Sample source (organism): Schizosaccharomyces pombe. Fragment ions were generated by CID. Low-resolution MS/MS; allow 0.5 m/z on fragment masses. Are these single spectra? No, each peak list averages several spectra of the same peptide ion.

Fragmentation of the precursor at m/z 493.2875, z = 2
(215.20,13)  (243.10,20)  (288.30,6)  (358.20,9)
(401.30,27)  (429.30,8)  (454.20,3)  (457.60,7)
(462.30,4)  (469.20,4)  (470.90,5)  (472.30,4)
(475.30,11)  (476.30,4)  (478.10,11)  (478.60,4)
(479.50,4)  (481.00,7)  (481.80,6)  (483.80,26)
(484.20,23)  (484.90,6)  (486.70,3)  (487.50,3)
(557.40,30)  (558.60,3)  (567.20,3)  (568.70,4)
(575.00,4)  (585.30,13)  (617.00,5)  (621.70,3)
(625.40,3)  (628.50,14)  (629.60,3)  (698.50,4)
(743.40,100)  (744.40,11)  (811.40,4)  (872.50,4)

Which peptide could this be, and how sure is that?
LEDAGVILR
How sure: 0.99

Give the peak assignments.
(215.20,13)[a2]  (243.10,20)[b2]  (288.30,6)[y2]  (358.20,9)[b3]
(401.30,27)[y3]  (429.30,8)[b4]  (454.20,3)[n/a]  (457.60,7)[n/a]
(462.30,4)[n/a]  (469.20,4)[n/a]  (470.90,5)[n/a]  (472.30,4)[n/a]
(475.30,11)[n/a]  (476.30,4)[n/a]  (478.10,11)[n/a]  (478.60,4)[n/a]
(479.50,4)[n/a]  (481.00,7)[n/a]  (481.80,6)[n/a]  (483.80,26)[n/a]
(484.20,23)[prec-18^2]  (484.90,6)[n/a]  (486.70,3)[n/a]  (487.50,3)[n/a]
(557.40,30)[y5]  (558.60,3)[y5 isotope]  (567.20,3)[b6-18]  (568.70,4)[n/a]
(575.00,4)[n/a]  (585.30,13)[b6]  (617.00,5)[n/a]  (621.70,3)[n/a]
(625.40,3)[n/a]  (628.50,14)[y6]  (629.60,3)[y6 isotope]  (698.50,4)[b7]
(743.40,100)[y7]  (744.40,11)[y7 isotope]  (811.40,4)[b8]  (872.50,4)[y8]

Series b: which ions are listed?
b2, b3, b4, b6, b7 and b8.

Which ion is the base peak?
m/z 743.40 is y7: the last 7 residues (DAGVILR), charge 1+.

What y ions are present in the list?
y2, y3, y5, y6, y7 and y8.